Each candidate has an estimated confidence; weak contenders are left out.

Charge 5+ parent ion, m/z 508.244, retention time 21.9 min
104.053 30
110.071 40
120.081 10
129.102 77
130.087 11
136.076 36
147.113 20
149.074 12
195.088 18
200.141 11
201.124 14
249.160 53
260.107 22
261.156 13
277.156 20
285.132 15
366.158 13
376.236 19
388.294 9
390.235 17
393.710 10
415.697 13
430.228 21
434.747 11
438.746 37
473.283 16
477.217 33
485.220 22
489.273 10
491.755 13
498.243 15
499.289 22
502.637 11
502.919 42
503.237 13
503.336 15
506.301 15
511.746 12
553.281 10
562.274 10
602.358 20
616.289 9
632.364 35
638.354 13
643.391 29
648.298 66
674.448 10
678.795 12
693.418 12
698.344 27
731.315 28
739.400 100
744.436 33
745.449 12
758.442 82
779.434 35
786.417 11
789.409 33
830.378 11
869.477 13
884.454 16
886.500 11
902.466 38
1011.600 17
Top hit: GHLETIHAYTNDQNLVDNMHSK (confidence 90%)
PTMs: none | Chemical formula: C107H165N33O37S | Theoretical neutral mass: 2536.1765 Da | Explained intensity: 25% | Stretches of unproven order: G1-H2, L3-A8, Y9-T10, N11-L15, N18-S21
Ion assignments:
129.102,y1-18
110.071,H immonium
136.076,Y immonium
104.053,M immonium
731.315,y6
485.220,y4-17
430.228,b8(2+)
147.113,y1
195.088,b2
415.697,y7(2+)
366.158,y6(2+)
130.087,y1-17
830.378,y7
562.274,b10(2+)
553.281,b10-18(2+)
616.289,y5
Probably co-isolated: KFEEGGPFEDLKK (3+), giving y3 388.294, y5 632.364, b6 648.298, y6 779.434

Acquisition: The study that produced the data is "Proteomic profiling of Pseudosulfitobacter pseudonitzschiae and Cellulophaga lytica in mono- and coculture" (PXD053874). The study covers Cellulophaga lytica and Pseudosulfitobacter pseudonitzschiae. Enzymatic digestion was performed using trypsin. Instrument: Orbitrap Exploris 480 (fragmentation by HCD).